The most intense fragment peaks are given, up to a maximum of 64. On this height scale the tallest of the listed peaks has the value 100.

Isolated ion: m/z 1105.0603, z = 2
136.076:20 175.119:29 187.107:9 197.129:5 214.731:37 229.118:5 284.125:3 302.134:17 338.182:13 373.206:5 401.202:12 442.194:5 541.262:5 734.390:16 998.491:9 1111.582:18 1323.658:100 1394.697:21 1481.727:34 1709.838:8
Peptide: VSDVVDLSAPDITYPEVSFR, probability 99%
Modifications: none; Calculated mass: 2208.0950 Da; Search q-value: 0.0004; Precursor neutral mass: 2208.106 Da
Fragment assignments:
175.119 → y(1)
734.390 → y(6)
998.491 → y(8)
1111.582 → y(9)
1323.658 → y(11)
1394.697 → y(12)
1481.727 → y(13)
1709.838 → y(15)
187.107 → b(2)
302.134 → b(3)
401.202 → b(4)
284.125 → b(3)-H2O
373.206 → a(4)
229.118 → DL internal
136.076 → Y immonium

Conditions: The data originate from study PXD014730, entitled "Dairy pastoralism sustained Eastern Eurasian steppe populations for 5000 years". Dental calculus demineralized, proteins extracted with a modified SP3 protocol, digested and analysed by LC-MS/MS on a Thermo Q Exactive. Sample details: organism: Homo sapiens (ancient); material: dental calculus; extract: demineralized, SP3 protein extraction. The sample was digested using trypsin. The mass spectrometer used for acquisition was Q Exactive.